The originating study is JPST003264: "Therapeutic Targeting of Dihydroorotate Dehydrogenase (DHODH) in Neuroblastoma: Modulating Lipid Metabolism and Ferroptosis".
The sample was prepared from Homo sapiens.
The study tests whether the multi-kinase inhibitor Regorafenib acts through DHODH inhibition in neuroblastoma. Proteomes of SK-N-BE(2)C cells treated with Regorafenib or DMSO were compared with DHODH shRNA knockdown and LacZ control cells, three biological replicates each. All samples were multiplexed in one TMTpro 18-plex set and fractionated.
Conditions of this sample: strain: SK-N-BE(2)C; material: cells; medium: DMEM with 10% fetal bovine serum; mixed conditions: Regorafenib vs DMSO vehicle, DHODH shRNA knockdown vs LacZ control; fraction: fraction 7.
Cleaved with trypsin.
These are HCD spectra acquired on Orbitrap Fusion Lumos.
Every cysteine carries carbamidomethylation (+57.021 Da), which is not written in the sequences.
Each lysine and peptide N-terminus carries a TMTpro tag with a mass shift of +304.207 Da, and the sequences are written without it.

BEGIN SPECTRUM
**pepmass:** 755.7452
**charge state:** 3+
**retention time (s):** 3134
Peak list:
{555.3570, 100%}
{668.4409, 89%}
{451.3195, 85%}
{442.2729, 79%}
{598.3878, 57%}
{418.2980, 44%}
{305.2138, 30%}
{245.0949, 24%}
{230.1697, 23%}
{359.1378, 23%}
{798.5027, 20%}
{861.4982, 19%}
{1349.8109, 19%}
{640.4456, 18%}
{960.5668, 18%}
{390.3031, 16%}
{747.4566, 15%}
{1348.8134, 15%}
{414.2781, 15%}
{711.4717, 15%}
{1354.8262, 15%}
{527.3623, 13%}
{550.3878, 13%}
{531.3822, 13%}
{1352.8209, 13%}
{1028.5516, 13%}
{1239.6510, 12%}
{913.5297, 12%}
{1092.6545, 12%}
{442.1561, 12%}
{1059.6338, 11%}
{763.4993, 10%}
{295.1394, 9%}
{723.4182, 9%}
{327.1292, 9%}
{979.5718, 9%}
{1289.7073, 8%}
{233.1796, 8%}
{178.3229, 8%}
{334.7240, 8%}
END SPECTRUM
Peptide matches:
- HLIPM[+15.9949]NPNDDSLFK (0.99)
Molecular formula: C89[13C]14H163N21[15N]4O29S | Mass error: +0.8 ppm | Backbone bonds with an ion: 10 of 13 | Protein match: Plastin-1 (PLS1, Q14651) | Organism: Homo sapiens | Measured neutral mass: 2264.214 Da | Stretches of unproven order: P4-N6, P7-N8
Fragment ions:
  555.3570 b2
  668.4409 b3
  451.3195 y1
  442.2729 b1
  598.3878 y2
  305.2138 whole tag
  245.0949 internal-PM[+15.9949]
  359.1378 internal-PM[+15.9949]N
  798.5027 y4
  640.4456 a3
  414.2781 a1
  711.4717 y3
  527.3623 a2
  1028.5516 y6
  1239.6510 y8
  913.5297 y5
  442.1561 internal-PNDD
  327.1292 internal-PND
  334.7240 b3++